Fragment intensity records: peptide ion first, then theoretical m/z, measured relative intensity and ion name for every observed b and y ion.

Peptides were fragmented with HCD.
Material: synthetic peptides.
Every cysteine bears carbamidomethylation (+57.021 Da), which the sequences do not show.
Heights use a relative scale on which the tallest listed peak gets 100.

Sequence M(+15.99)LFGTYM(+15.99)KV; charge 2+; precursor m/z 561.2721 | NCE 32
118.086: 5% y1
246.181: 45% y2
261.127: 82% b2
393.217: 36% y3
408.195: 51% b3
431.212: 6% y7 2+
556.280: 24% y4
657.328: 15% y5
714.349: 58% y6
861.417: 100% y7
974.502: 14% y8

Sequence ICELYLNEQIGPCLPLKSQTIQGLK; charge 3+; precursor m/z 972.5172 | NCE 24
147.113: 4% y1
274.122: 62% b2
317.218: 6% y3
403.165: 97% b3
445.277: 6% y4
501.801: 2% y9 2+
516.249: 46% b4
606.869: 19% y11 2+
659.409: 4% y6
663.411: 4% y12 2+
679.312: 38% b5
791.953: 34% y14 2+
820.464: 100% y15 2+
874.499: 8% y8
877.006: 28% y16 2+
906.439: 5% b7
941.035: 28% y17 2+
1005.556: 27% y18 2+
1035.482: 7% b8
1062.578: 69% y19 2+
1119.120: 61% y20 2+
1163.540: 8% b9
1200.651: 55% y21 2+
1212.731: 16% y11
1257.193: 19% y22 2+
1276.624: 10% b10
1321.715: 27% y23 2+
1333.646: 4% b11
1639.920: 7% y15

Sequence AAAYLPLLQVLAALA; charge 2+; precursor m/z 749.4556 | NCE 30
143.081: 38% b2
203.139: 80% y2
214.119: 76% b3
274.176: 9% y3
377.182: 82% b4
458.297: 4% y5
490.266: 100% b5
587.319: 8% b6
700.403: 16% b7
813.487: 15% b8
941.545: 29% b9
1008.645: 13% y10
1040.614: 48% b10
1153.698: 22% b11
1224.735: 14% b12
1295.772: 10% b13

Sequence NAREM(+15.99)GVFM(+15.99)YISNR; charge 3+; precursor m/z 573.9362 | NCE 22
175.119: 2% y1
186.087: 1% b2
289.162: 7% y2
309.637: 1% b5 2+
326.674: 9% y5 2+
338.148: 5% b6 2+
342.188: 2% b3
376.194: 65% y3
387.682: 34% b7 2+
400.192: 31% y6 2+
461.216: 33% b8 2+
471.231: 2% b4
473.726: 75% y7 2+
489.278: 59% y4
523.260: 4% y8 2+
534.734: 63% b9 2+
616.265: 37% b10 2+
618.266: 8% b5
652.341: 100% y5
672.807: 12% b11 2+
675.288: 11% b6
716.323: 2% b12 2+
767.861: 6% y12 2+
774.356: 68% b7
799.377: 43% y6
921.425: 28% b8
946.445: 55% y7
1068.460: 13% b9
1231.523: 4% b10

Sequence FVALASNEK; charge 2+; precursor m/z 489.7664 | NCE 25
247.144: 37% b2
318.181: 15% b3
366.698: 1% y7 2+
390.198: 1% y3
431.265: 2% b4
477.230: 7% y4
548.267: 21% y5
661.352: 17% y6
732.389: 100% y7
831.457: 4% y8